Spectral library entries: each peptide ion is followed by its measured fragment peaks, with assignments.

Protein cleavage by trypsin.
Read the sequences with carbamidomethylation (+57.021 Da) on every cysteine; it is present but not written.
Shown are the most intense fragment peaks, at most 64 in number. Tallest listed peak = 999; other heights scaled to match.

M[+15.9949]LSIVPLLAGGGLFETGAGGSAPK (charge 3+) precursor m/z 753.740
1376.675 : 194 = y16
1305.644 : 268 = y15
1248.619 : 143 = y14
1203.614 : 248
1191.601 : 120 = y13
1149.624 : 106
1134.575 : 117 = y12
1125.633 : 205 = b12
1021.493 : 999 = y11
1007.495 : 118
979.510 : 285
962.481 : 211
883.531 : 199 = b8
874.424 : 664 = y10
856.417 : 168 = y10-H2O
851.449 : 319
775.429 : 172
770.447 : 691 = b7
745.383 : 919 = y9
738.365 : 297
679.410 : 106
644.335 : 759 = y8
587.314 : 206 = y7
566.330 : 148
560.310 : 605 = b5
542.299 : 153 = b5-H2O
534.809 : 140
532.313 : 190 = a5
516.277 : 382 = y6
506.298 : 123
496.312 : 106 = b5-CH4SO
494.296 : 115
481.252 : 133
477.787 : 236
461.241 : 191 = b4
459.256 : 146 = y5
443.232 : 358 = b4-H2O
442.269 : 301
348.158 : 171 = b3
330.148 : 137 = b3-H2O
329.184 : 128
324.227 : 144 = PLL internal
315.202 : 179 = y3
277.118 : 203 = FE internal
261.126 : 472 = b2
249.123 : 170 = FE-CO internal
244.165 : 691 = y2
243.108 : 152 = AGGG internal
242.149 : 126 = LAG internal
233.131 : 388 = a2
226.155 : 108 = y2-H2O
211.144 : 242 = PL internal
201.123 : 176 = LS internal
197.128 : 189 = b2-CH4SO
183.149 : 158 = PL-CO internal
173.128 : 107 = LS-CO internal
171.112 : 120 = GL internal
169.133 : 140
147.113 : 303 = y1
143.118 : 199 = GL-CO internal
136.076 : 221
130.086 : 134 = y1-NH3
129.102 : 504 = y1-H2O
120.081 : 917 = Imm-F
Certainty: 99%

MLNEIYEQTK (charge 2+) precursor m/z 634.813
1137.571 : 89 = y9
1120.540 : 18 = y9-NH3
1024.494 : 404 = y8
1024.382 : 18
1007.469 : 93 = y8-NH3
1006.476 : 18 = y8-H2O
939.416 : 14
920.432 : 19
910.449 : 150 = y7
892.440 : 59 = y7-H2O
878.382 : 42
874.221 : 14
868.381 : 20
781.406 : 263 = y6
737.343 : 13
668.323 : 489 = y5
650.312 : 20 = y5-H2O
556.278 : 25
522.218 : 24 = YEQT internal
520.238 : 20 = NEIY internal
505.260 : 174 = y4
488.215 : 90 = b4
487.249 : 87 = y4-H2O
470.259 : 13 = LNEI internal
460.222 : 22 = a4
425.239 : 24
421.171 : 43 = YEQ internal
385.172 : 14
376.218 : 106 = y3
359.193 : 46 = y3-NH3
359.171 : 90 = b3
358.206 : 84 = y3-H2O
358.184 : 16
357.176 : 149 = LNE internal
340.150 : 19
339.166 : 18 = LNE-H2O internal
296.197 : 14
293.112 : 25 = YE internal
277.154 : 13 = IY internal
249.159 : 15 = IY-CO internal
248.160 : 80 = y2
245.131 : 176 = b2
244.092 : 188 = NE internal
230.149 : 14 = y2-H2O
230.113 : 15 = QT internal
228.134 : 59 = LN internal
226.082 : 78 = NE-H2O internal
217.136 : 999 = a2
216.097 : 72 = NE-CO internal
212.102 : 22 = QT-H2O internal
201.123 : 14
197.128 : 50
175.119 : 19
172.115 : 263
169.133 : 22
147.112 : 65 = y1
136.075 : 98 = Imm-Y
130.086 : 18 = y1-NH3
129.102 : 64 = y1-H2O
120.081 : 44
110.071 : 14
104.053 : 151 = Imm-M
101.071 : 15 = Imm-Q
Certainty: 99%

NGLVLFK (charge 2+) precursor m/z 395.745
686.422 : 154
676.438 : 272 = y6
619.416 : 116 = y5
506.333 : 999 = y4
477.224 : 31
463.253 : 45
438.137 : 57
417.249 : 31
407.264 : 665 = y3
386.738 : 37 = precursor-H2O++
383.263 : 45 = GLVL internal
378.717 : 165
366.212 : 34 = b4-H2O
360.227 : 43 = VLF internal
357.711 : 48
350.653 : 30
350.170 : 99
343.715 : 33
342.141 : 51
326.243 : 46 = LVL internal
325.186 : 43
308.159 : 31
298.085 : 51
294.181 : 904 = y2
285.155 : 222 = b3
284.171 : 30
280.165 : 125
276.170 : 128 = y2-H2O
270.180 : 148 = GLV internal
268.129 : 90 = b3-NH3
267.144 : 50 = b3-H2O
261.158 : 38 = LF internal
257.160 : 32 = a3
253.669 : 39 = y4++
251.150 : 31
251.102 : 332
244.128 : 40
240.134 : 159
233.164 : 130 = LF-CO internal
233.091 : 33
228.578 : 52
226.118 : 111
223.107 : 377
213.159 : 234 = LV internal
209.092 : 119
197.128 : 36
185.165 : 138 = LV-CO internal
183.112 : 31
181.097 : 168
175.119 : 51
172.071 : 302 = b2
171.112 : 38 = GL internal
169.133 : 44
155.045 : 30 = b2-NH3
147.113 : 504 = y1
144.076 : 145 = a2
143.118 : 119 = GL-CO internal
136.075 : 51
130.086 : 260 = y1-NH3
129.102 : 364 = y1-H2O
127.050 : 81
120.081 : 250 = Imm-F
115.050 : 33
110.071 : 121
Certainty: 99%

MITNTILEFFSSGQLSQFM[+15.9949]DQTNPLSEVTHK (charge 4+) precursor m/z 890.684
1662.766 : 68 = y14
1312.672 : 205
1265.668 : 59
1183.633 : 79
1175.552 : 165 = y21++
1167.534 : 70
1166.543 : 58 = y21-H2O++
1144.053 : 70
1133.049 : 75
1132.584 : 189
1132.056 : 62
1125.590 : 69 = y10
1090.032 : 126
1088.515 : 90 = y19++
1076.050 : 80
1068.603 : 81
1063.558 : 78 = b9
1045.528 : 55 = b9-H2O
1025.545 : 58
995.978 : 83 = y17++
939.561 : 378
939.437 : 202 = y16++
916.476 : 66 = b8
910.498 : 275 = y8
898.463 : 54 = b8-H2O
782.423 : 64
729.419 : 63
706.369 : 54
700.360 : 83 = y6
688.362 : 63
656.343 : 86 = b6-H2O
654.287 : 61
601.365 : 87
561.271 : 62 = b5
543.258 : 88 = b5-H2O
484.286 : 78 = y4
470.284 : 59
417.244 : 64
385.219 : 77 = y3
304.161 : 48
284.172 : 49 = y2
268.166 : 53
245.132 : 91 = b2
243.134 : 145 = LE internal
228.134 : 85
217.137 : 358 = a2
216.098 : 93 = TN internal
215.139 : 52 = IT internal
214.779 : 501
201.123 : 49 = LS internal
200.139 : 170
186.087 : 47 = GQ internal
175.119 : 68
172.116 : 52
169.134 : 47
136.076 : 203
129.103 : 52 = y1-H2O
120.081 : 999 = Imm-F
103.055 : 65
Certainty: 99%

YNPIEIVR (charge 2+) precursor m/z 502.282
890.462 : 17
874.474 : 28
852.362 : 17
851.458 : 37
840.489 : 35 = y7
777.379 : 98
763.443 : 174
726.449 : 999 = y6
709.424 : 36 = y6-NH3
662.354 : 12
650.360 : 87
639.379 : 12
629.397 : 225 = y5
551.293 : 70
532.204 : 15
516.313 : 466 = y4
498.301 : 27 = y4-H2O
453.269 : 43 = PIEI internal
419.122 : 47
403.722 : 40
387.271 : 156 = y3
363.728 : 248 = y6++
359.264 : 14
355.232 : 12
340.185 : 77 = PIE internal
304.096 : 17
303.352 : 15
299.061 : 62
278.113 : 144 = b2
274.186 : 46 = y2
261.086 : 146 = b2-NH3
258.144 : 13
257.160 : 31 = y2-NH3
250.117 : 68 = a2
248.088 : 12
246.181 : 17
243.133 : 17 = IE internal
242.149 : 101
235.143 : 41
233.092 : 287
233.079 : 13
230.128 : 14
227.175 : 35
225.123 : 17 = IE-H2O internal
215.139 : 109 = IE-CO internal
214.154 : 26
211.143 : 81 = PI internal
199.180 : 114
197.128 : 12
191.081 : 44
185.165 : 14
183.149 : 260 = PI-CO internal
175.119 : 167 = y1
173.128 : 17
158.092 : 30 = y1-NH3
147.112 : 14
147.044 : 38
136.075 : 680 = Imm-Y
131.118 : 16
130.086 : 14
129.102 : 42
120.081 : 74
119.049 : 28
110.071 : 38
Certainty: 99%